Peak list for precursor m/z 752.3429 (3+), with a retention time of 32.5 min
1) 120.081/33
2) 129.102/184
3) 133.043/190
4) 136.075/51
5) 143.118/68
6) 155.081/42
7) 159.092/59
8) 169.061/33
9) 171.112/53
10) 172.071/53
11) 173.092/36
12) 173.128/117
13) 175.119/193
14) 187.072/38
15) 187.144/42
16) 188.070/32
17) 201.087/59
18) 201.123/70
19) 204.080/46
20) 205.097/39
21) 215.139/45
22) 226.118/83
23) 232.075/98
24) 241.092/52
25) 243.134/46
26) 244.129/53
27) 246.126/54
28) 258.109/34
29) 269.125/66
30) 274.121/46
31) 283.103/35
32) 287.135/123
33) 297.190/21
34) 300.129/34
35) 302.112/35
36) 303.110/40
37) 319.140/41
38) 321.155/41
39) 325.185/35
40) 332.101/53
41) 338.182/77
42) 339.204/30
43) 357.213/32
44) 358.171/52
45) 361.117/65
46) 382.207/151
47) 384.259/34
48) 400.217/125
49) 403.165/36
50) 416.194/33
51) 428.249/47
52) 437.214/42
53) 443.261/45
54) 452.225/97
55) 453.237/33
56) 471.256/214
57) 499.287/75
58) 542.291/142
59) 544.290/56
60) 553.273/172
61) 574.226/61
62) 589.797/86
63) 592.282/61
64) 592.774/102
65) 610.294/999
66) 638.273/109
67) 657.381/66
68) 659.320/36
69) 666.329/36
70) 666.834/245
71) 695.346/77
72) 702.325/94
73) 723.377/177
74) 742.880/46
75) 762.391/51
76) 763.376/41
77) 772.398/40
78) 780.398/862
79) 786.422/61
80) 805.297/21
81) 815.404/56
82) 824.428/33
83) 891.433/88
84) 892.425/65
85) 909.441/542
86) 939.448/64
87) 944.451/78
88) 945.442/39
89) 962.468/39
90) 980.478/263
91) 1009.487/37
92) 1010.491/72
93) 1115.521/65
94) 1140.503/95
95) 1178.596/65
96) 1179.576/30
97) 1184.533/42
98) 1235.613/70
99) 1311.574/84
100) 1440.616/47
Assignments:
610.294  y5
780.398  y7
909.441  y8
980.478  y9
471.256  b4
175.119  y1
133.043  imm(C(cam))
723.377  y6
553.273  y4
382.207  b3-H2O
542.291  b5
400.217  b3
287.135  b2
638.273  b11++
232.075  int. AC(cam)
452.225  y3
1140.503  y10
702.325  b6
891.433  y8-H2O
1311.574  y12
944.451  b8
338.182  y2
143.118  int. GL-CO
269.125  b2-H2O
361.117  int. C(cam)AE
1115.521  b10
592.282  y5-H2O
201.087  int. AE
815.404  b7
246.126  int. C(cam)L-CO
332.101  int. GNC(cam)
172.071  int. GN
171.112  int. GL
136.075  imm(Y)
762.391  y7-H2O
1440.616  y13
274.121  int. C(cam)L
243.134  int. LE
204.080  int. AC(cam)-CO
215.139  int. LE-CO
443.261  a4
763.376  y7-NH3
321.155  y2-NH3
303.110  int. AAC(cam)
962.468  y9-H2O
187.072  int. EG
173.092  int. AE-CO
403.165  int. C(cam)LE
258.109  int. AEG
384.259  int. KLAA
416.194  int. LAAC(cam)
169.061  int. EG-H2O
Putative peptide: (carb)-DKLAAC(cam)LEGNC(cam)AEGLGTNYR 0.99
Modifications: carbamylation on the N-terminus, carbamidomethylation on C6 and carbamidomethylation on C11 | Formula: C91H147N29O34S2 | Theoretical neutral mass: 2254.0107 Da | Precursor error: -1.7 ppm | Intensity explained: 70% | Organism: Homo sapiens | Observed mass: 2254.007 Da | Order taken from the database: D1-K2, G9-N10

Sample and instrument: Sample: Homo sapiens. The sample: material: urine; clinical group: healthy; extract: protein fraction (ultrafiltration retentate, digested); fraction: fraction 3-5; method: LC-MS/MS, Q Exactive. Fragmentation | HCD.